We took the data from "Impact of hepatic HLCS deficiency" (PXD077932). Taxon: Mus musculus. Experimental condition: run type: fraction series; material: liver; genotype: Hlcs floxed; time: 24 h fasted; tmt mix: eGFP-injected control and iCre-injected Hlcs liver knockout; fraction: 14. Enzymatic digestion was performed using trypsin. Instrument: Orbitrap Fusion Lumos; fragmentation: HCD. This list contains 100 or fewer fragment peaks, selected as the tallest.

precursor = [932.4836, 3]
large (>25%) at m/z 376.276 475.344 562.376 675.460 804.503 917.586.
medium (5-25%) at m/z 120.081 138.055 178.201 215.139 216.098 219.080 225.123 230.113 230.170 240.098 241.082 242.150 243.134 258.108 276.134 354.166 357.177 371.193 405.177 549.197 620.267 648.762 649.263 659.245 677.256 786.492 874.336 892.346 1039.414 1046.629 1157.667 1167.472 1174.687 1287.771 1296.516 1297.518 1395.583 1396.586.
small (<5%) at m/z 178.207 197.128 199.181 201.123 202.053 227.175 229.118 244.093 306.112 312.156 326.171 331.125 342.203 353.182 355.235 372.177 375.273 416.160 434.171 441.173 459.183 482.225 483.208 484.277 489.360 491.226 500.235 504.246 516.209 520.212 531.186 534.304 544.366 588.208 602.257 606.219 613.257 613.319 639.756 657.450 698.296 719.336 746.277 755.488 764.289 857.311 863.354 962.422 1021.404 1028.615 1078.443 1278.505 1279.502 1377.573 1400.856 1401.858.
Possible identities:
1. AM[+15.9949]SQDGASQFQEVILQELELSVK[+229.1629] - 99%
PTMs: oxidation on M2 and a TMT 6/10/11-plex tag on K23
Calculated monoisotopic mass: 2794.4262 Da
Precursor mass error: +1.0 ppm
Bond coverage: 21 of 22
Protein match: UTP--glucose-1-phosphate uridylyltransferase (Ugp2, Q91ZJ5)
Taxon: Mus musculus
Explained peaks:
mz,ion
376.276,y1
475.344,y2
562.376,y3
675.460,y4
804.503,y5
917.586,y6
1046.629,y7
1174.687,y8
1287.771,y9
1400.856,y10
219.080,b2
306.112,b3
434.171,b4
549.197,b5
606.219,b6
677.256,b7
764.289,b8
892.346,b9
1039.414,b10
1167.472,b11
1296.516,b12
1395.583,b13
544.366,y3-H2O
657.450,y4-H2O
786.492,y5-H2O
1028.615,y7-H2O
1157.667,y8-NH3
416.160,b4-H2O
531.186,b5-H2O
588.208,b6-H2O
613.257,b7-CH4SO
659.245,b7-H2O
746.277,b8-H2O
874.336,b9-H2O
1021.404,b10-H2O
1278.505,b12-H2O
1377.573,b13-H2O
649.263,a7
199.181,internal IL-CO
201.123,internal LS
215.139,internal EL-CO
216.098,internal SQ
225.123,internal EL-H2O
227.175,internal IL
229.118,internal EV
230.113,internal QE-CO
240.098,internal QE-H2O
242.150,internal LQ
243.134,internal EL
244.093,internal QD
258.108,internal QE
276.134,internal QF
331.125,internal SQD
342.203,internal EVI
353.182,internal LQE-H2O
354.166,internal ELE-H2O
355.235,internal ILQ
357.177,internal QEV
371.193,internal LQE
372.177,internal ELE
405.177,internal FQE
484.277,internal ILQE
491.226,internal SQFQ
500.235,internal QELE
504.246,internal FQEV
120.081,imm. F
230.170,intact tag
1279.502,b12-H2O M+1
1297.518,b12 M+1
1396.586,b13 M+1
1401.858,y10 M+1